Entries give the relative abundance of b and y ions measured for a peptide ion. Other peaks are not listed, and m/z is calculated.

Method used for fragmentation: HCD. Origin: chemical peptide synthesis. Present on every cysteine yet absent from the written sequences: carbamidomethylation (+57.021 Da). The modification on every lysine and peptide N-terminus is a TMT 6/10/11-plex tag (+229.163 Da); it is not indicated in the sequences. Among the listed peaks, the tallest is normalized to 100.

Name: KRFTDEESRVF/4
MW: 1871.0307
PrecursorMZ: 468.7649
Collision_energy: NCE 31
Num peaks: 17
166.086 18 y1
248.515 4 b2^3
265.155 2 y2
369.562 100 b5^3
412.576 5 b6^3
421.256 6 y3
455.591 18 b7^3
484.601 8 b8^3
508.288 33 y4
553.840 5 b5^2
618.361 3 b6^2
637.330 22 y5
682.882 3 b7^2
726.398 4 b8^2
766.373 49 y6
881.400 7 y7
982.448 2 y8

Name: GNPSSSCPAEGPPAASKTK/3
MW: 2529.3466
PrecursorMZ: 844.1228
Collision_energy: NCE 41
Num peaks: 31
287.192 29 b1
376.276 31 y1
401.235 100 b2
417.794 4 y3^2
461.310 9 y4^2
477.323 32 y2
496.829 16 y5^2
498.287 11 b3
532.347 3 y6^2
580.874 39 y7^2
585.319 35 b4
629.400 84 y8^2
657.911 54 y9^2
672.351 42 b5
722.432 12 y10^2
757.951 3 y11^2
759.383 47 b6
806.477 18 y12^2
834.581 14 y3
919.414 75 b7
921.613 26 y4
992.650 27 y5
1063.688 12 y6
1087.504 15 b9
1160.740 44 y7
1216.547 16 b10
1257.793 16 y8
1273.568 20 b11
1314.815 20 y9
1443.857 5 y10
1611.947 3 y12

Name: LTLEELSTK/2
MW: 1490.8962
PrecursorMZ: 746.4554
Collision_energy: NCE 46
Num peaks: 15
343.254 100 b1
376.276 50 y1
444.302 86 b2
477.323 32 y2
557.386 36 b3
564.355 38 y3
677.440 17 y4
686.429 60 b4
806.482 10 y5
815.471 47 b5
928.555 9 b6
935.525 6 y6
1015.587 3 b7
1048.609 3 y7
1149.656 3 y8

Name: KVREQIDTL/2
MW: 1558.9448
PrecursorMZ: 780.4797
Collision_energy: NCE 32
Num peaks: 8
486.324 4 b4^2
550.353 4 b5^2
587.428 2 b1
606.895 4 b6^2
664.409 100 b7^2
714.932 8 b8^2
874.463 1 y7
973.531 2 y8

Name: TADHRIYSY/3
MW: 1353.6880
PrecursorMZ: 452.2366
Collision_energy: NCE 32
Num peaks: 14
182.081 54 y1
269.113 17 y2
327.674 5 b4^2
331.218 5 b1
402.255 7 b2
405.725 61 b5^2
419.714 4 y6^2
462.267 24 b6^2
517.282 100 b3
543.798 34 b7^2
587.314 26 b8^2
654.341 5 b4
701.362 11 y5
838.421 3 y6